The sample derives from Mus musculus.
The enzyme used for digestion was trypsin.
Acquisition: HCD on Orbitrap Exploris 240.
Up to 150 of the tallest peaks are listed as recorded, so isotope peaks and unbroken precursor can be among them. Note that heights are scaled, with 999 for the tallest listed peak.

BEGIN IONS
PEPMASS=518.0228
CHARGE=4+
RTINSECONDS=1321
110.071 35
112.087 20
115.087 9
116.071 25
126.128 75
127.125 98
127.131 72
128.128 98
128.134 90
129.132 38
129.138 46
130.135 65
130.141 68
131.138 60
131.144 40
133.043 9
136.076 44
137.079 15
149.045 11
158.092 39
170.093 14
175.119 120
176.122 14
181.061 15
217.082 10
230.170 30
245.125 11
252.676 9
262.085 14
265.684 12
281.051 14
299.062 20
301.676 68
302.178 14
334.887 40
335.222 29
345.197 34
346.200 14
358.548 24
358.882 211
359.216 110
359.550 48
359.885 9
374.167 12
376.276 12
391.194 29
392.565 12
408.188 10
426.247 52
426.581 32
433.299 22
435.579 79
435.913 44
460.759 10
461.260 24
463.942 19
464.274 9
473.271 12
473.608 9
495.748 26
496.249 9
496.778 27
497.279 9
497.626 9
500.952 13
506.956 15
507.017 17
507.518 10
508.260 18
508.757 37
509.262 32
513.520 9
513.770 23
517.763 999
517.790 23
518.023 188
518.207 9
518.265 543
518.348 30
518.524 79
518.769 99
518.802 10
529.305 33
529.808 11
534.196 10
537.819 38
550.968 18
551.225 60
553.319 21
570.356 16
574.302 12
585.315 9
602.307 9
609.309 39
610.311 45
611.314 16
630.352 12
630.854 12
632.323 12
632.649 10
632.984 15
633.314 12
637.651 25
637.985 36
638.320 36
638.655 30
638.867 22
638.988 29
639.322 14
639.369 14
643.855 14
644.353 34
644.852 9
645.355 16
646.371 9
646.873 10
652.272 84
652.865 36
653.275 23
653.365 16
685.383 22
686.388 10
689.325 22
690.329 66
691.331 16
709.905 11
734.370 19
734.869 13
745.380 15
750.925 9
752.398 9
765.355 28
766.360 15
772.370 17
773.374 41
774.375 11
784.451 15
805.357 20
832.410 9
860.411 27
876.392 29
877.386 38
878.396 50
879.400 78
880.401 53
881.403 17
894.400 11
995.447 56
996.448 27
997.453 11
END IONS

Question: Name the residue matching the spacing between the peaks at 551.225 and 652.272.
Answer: The gap comes to 101.047. The residue that fits is threonine (T), residue mass 101.048.

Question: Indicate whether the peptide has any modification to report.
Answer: Yes. Present: a TMT 6/10/11-plex tag on the N-terminus, a TMT 6/10/11-plex tag on K4 and carbamidomethylation on C10.

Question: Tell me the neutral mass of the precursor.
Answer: (m/z − 1.00728) × 4 = 2068.062 Da.

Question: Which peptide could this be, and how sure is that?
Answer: (+229.16)-RTDK(+229.16)DTEITC(+57.02)SER
Chance of being right: 99%

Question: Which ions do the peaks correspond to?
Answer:
imm(R-17)	112.087
reporter ion	126.128
reporter ion	127.125
reporter ion	127.131
reporter ion	128.128
reporter ion	128.134
reporter ion	129.132
reporter ion	129.138
reporter ion	130.135
reporter ion	130.141
reporter ion	131.138
reporter ion	131.144
imm(C(cam))	133.043
y1-17	158.092
y1	175.119
y1+i	176.122
int. TD	217.082
cleaved tag	230.170
int. TC(+57.02)	262.085
b3^2	301.676
b3^2+i	302.178
b5^3	358.882
b5^3+i	359.216
b5^3+2i	359.550
b5^3+3i	359.885
y3-17	374.167
y3	391.194
b6^3	392.565
b7^3	435.579
b7^3+i	435.913
b8^3	473.271
b8^3+i	473.608
b9^3	506.956
prec-18^4	513.520
prec-17^4	513.770
prec^4	518.023
b5-17^2	529.305
b5-17^2+i	529.808
y4-17	534.196
b5^2	537.819
y4	551.225
b3-17	585.315
b12^3	632.323
b7-18^2	643.855
b7-17^2	644.353
b7-17^2+i	644.852
y5	652.272
b7^2	652.865
y5+i	653.275
b7^2+i	653.365
y10^2	734.370
y10^2+i	734.869
b9-18^2	750.925
y6	765.355
y6+i	766.360
y7-18	876.392
y7	894.400
y8	995.447
y8+i	996.448
y8+2i	997.453

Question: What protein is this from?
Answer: Epithelial cell adhesion molecule (Epcam, Q99JW5), residues 126 to 138.

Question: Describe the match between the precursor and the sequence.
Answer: Theory gives m/z 518.0229; the error is then -0.2 ppm.

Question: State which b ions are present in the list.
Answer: b3, b5, b6, b7, b8, b9 and b12.